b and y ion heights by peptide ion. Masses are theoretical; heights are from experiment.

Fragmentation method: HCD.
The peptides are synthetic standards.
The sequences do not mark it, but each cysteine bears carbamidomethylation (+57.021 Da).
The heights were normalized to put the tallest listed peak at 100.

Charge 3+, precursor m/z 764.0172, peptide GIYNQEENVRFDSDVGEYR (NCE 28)
171.113 17 b2
175.119 2 y1
334.176 12 b3
338.182 15 y2
448.219 7 b4
524.246 11 y4
576.278 5 b5
622.289 27 y10(2+)
623.315 23 y5
671.823 12 y11(2+)
705.320 1 b6
728.844 22 y12(2+)
738.342 4 y6
793.366 47 y13(2+)
825.374 14 y7
834.363 1 b7
857.887 82 y14(2+)
921.916 70 y15(2+)
940.401 4 y8
978.938 100 y16(2+)
1047.474 3 b9
1060.469 87 y17(2+)
1087.469 5 y9

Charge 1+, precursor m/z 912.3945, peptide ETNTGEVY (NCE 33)
182.081 39 y1
231.098 47 b2
281.150 100 y2
345.140 34 b3
446.188 79 b4
503.210 97 b5
632.252 97 b6
731.321 53 b7

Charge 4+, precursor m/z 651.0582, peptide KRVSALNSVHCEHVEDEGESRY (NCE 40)
182.081 22 y1
236.156 2 b4(2+)
271.674 6 b5(2+)
285.203 11 b2
328.216 13 b6(2+)
338.182 11 y2
384.272 3 b3
385.238 13 b7(2+)
418.224 2 b11(3+)
425.214 97 y3
428.754 16 b8(2+)
471.304 9 b4
478.288 5 b9(2+)
506.925 25 b13(3+)
542.341 53 b5
546.817 31 b10(2+)
549.555 10 y13(3+)
554.257 13 y4
582.962 6 b15(3+)
610.763 15 y10(2+)
611.278 100 y5
621.304 12 b16(3+)
626.833 24 b11(2+)
655.425 40 b6
675.284 3 y11(2+)
691.354 68 b12(2+)
740.321 99 y6
755.299 21 y12(2+)
759.883 43 b13(2+)
769.468 31 b7
809.418 2 b14(2+)
823.829 38 y13(2+)
855.348 83 y7
856.500 23 b8
873.363 6 y14(2+)
916.879 4 y15(2+)
955.568 30 b9
973.900 2 y16(2+)
984.391 91 y8
1083.459 29 y9
1092.627 9 b10
1220.518 13 y10

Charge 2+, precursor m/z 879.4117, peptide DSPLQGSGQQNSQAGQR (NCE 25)
175.119 5 y1
300.119 5 b3
303.178 2 y2
360.199 11 y3
413.203 7 b4
431.236 10 y4
541.262 8 b5
559.295 4 y5
598.283 4 b6
646.327 7 y6
673.314 16 y13(2+)
685.315 4 b7
742.337 1 b8
760.370 11 y7
778.382 100 y15(2+)
821.898 4 y16(2+)
870.395 14 b9
888.428 10 y8
998.454 3 b10
1016.487 3 y9
1073.508 16 y10
1112.497 2 b11
1160.540 9 y11
1199.529 2 b12
1217.562 41 y12
1327.587 2 b13
1345.620 10 y13
1398.624 3 b14
1458.704 2 y14
1583.704 1 b16

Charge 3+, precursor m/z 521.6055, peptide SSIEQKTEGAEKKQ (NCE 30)
147.076 44 y1
175.071 30 b2
275.171 11 y2
288.155 4 b3
302.177 2 y5(2+)
330.687 12 y6(2+)
395.209 2 y7(2+)
403.266 9 y3
417.198 5 b4
445.733 4 y8(2+)
452.225 2 b8(2+)
509.780 19 y9(2+)
532.309 8 y4
545.257 2 b5
573.809 35 y10(2+)
603.346 4 y5
638.331 100 y11(2+)
660.367 21 y6
673.352 2 b6
694.873 78 y12(2+)
708.870 5 b13(2+)
738.389 16 y13(2+)
774.399 2 b7
789.410 7 y7
890.458 10 y8
903.442 2 b8
1018.553 3 y9